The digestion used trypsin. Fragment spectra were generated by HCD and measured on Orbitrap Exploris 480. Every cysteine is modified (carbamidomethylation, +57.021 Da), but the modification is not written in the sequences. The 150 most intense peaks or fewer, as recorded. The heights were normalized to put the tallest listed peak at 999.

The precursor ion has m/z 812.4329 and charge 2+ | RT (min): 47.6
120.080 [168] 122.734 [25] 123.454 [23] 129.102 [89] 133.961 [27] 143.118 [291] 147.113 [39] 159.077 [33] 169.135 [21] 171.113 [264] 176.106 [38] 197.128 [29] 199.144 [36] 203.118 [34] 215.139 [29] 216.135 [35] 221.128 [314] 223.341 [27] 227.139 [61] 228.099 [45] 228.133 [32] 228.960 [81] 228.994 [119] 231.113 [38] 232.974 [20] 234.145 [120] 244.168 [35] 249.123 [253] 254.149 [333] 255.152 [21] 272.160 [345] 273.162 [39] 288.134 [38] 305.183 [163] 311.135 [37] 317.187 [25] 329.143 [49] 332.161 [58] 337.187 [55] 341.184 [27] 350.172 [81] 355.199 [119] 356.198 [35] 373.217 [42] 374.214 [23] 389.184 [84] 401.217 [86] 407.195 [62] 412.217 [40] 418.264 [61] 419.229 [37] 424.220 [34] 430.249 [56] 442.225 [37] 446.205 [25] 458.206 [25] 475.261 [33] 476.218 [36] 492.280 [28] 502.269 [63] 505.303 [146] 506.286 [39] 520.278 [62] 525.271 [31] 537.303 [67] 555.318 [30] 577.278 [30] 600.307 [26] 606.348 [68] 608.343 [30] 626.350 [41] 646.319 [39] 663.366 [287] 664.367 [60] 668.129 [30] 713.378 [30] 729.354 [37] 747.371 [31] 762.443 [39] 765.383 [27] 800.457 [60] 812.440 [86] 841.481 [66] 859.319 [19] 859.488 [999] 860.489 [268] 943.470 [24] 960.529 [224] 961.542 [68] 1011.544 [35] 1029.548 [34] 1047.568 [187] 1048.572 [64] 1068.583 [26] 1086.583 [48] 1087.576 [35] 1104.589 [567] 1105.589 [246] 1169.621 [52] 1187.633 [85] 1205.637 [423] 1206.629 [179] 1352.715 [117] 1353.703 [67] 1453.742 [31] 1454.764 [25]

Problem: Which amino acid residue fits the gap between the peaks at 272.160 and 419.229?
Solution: The gap is 147.069, which matches phenylalanine (F), residue mass 147.068.

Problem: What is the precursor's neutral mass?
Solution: The neutral mass is 1622.851 Da, from (m/z − 1.00728) × 2.

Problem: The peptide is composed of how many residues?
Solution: 17 residues long.

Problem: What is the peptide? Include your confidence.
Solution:
1. GITFTGSTPVGTSIASK (confident, 99%)

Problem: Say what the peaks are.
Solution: 120.080 = imm F; 129.102 = y1-H2O; 143.118 = a2; 147.113 = y1; 159.077 = internal TG; 169.135 = internal PV-CO; 171.113 = b2; 197.128 = internal PV; 215.139 = internal IT; 216.135 = y2-H2O; 221.128 = internal TF-CO; 231.113 = internal TF-H2O; 234.145 = y2; 244.168 = a3; 249.123 = internal TF; 254.149 = b3-H2O; 255.152 = b3-H2O M+1; 272.160 = b3; 273.162 = b3 M+1; 305.183 = y3; 332.161 = internal TFT-H2O; 350.172 = internal TFT; 355.199 = internal TPVG; 356.198 = internal TPVG M+1; 401.217 = b4-H2O; 407.195 = internal TFTG; 418.264 = y4; 419.229 = b4; 430.249 = y9++; 492.280 = a5; 502.269 = b5-H2O; 505.303 = y5; 520.278 = b5; 606.348 = y6; 646.319 = b7-H2O; 663.366 = y7; 664.367 = y7 M+1; 747.371 = b8-H2O; 762.443 = y8; 765.383 = b8; 841.481 = y9-H2O; 859.488 = y9; 860.489 = y9 M+1; 960.529 = y10; 1029.548 = y11-H2O; 1047.568 = y11; 1048.572 = y11 M+1; 1086.583 = y12-H2O; 1104.589 = y12; 1105.589 = y12 M+1; 1187.633 = y13-H2O; 1205.637 = y13; 1352.715 = y14; 1453.742 = y15

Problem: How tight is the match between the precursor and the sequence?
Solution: Error in ppm: -0.2 (calculated m/z 812.4331).

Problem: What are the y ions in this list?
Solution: y1, y2, y3, y4, y5, y6, y7, y8, y9, y10, y11, y12, y13, y14 and y15.

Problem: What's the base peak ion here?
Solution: The signal at m/z 859.488 is annotated y9: the last 9 residues (PVGTSIASK), charge 1+.